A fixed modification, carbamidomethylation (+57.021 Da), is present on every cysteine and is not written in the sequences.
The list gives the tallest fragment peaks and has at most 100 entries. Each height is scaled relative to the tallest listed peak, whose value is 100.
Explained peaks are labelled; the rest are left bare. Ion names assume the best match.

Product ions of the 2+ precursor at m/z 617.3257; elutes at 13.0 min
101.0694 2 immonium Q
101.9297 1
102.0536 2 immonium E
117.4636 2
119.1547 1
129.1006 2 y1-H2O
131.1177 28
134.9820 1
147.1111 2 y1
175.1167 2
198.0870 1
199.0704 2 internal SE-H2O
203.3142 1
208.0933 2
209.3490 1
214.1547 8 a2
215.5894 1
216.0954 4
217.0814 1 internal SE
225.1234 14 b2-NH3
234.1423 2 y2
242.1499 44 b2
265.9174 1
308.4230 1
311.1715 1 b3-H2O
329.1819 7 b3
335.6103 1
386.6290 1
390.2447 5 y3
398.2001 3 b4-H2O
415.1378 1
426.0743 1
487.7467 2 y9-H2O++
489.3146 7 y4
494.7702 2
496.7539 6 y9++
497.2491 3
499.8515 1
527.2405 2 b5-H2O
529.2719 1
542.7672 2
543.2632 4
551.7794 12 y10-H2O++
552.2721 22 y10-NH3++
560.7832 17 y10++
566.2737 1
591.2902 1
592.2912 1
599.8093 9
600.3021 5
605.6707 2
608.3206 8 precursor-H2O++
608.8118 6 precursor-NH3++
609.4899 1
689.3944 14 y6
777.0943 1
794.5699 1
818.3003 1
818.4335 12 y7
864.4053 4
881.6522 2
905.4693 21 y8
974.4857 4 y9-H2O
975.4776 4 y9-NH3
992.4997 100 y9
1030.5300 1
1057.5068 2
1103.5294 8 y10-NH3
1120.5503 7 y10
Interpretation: LQSSEAEVRSK (prob. 99%)
Error: +0.6 ppm; Matched intensity: 78%; From protein: Ribosome-binding protein 1 (RRBP1, Q9P2E9); Location: 922-932; Residues the ladder does not order: A6-E7

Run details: In terms of species, the sample is from Homo sapiens. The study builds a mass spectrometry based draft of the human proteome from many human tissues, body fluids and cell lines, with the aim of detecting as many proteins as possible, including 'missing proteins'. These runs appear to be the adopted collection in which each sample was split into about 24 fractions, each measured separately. Protein digestion was performed with trypsin. Fragmentation mode: HCD.